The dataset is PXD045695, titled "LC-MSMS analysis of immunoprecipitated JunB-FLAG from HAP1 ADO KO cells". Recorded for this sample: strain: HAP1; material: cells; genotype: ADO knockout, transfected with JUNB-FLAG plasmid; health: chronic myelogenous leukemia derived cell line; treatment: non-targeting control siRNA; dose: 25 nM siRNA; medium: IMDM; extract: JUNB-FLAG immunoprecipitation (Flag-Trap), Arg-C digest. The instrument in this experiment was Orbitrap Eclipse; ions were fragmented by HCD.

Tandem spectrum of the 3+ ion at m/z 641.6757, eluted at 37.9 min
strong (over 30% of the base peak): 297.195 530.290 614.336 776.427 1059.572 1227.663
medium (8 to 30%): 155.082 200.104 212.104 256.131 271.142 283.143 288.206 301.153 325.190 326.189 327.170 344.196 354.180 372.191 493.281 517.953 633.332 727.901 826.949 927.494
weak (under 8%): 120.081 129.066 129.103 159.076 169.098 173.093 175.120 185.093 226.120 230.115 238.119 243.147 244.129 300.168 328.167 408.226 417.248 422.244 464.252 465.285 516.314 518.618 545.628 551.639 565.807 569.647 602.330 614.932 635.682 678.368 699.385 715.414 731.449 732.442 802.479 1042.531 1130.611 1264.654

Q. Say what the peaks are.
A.
b2: 129.07
internal-PG: 155.08
internal-AS: 159.08
internal-PA: 169.10
internal-AT: 173.09
y1: 175.12
b3: 200.10
internal-PGG: 212.10
internal-AAT-H2O: 226.12
internal-TPG-H2O: 238.12
a4: 243.15
internal-AAT: 244.13
internal-TPG: 256.13
b4: 271.14
y2: 288.21
internal-PGGL: 325.19
internal-ATPG: 327.17
a5: 344.20
b5-H2O: 354.18
b5: 372.19
y3: 417.25
internal-PGGLP: 422.24
internal-PGGLPA: 493.28
y4: 516.31
y9++: 530.29
y10++: 565.81
y11++: 614.34
precursor-H2O+++: 635.68
b9-H2O: 678.37
y13++: 699.39
y14++: 727.90
y6: 731.45
y15++: 776.43
y7: 802.48
y16++: 826.95
y9-NH3: 1042.53
y9: 1059.57
y10: 1130.61
y11: 1227.66

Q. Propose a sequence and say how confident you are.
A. GAAATPGGLPAPC(cam)ASKVELR, 99%

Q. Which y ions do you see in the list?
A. y1, y2, y3, y4, y6, y7, y9, y10, y11, y13, y14, y15 and y16.

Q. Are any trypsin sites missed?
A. Count: 1. Location: after K16.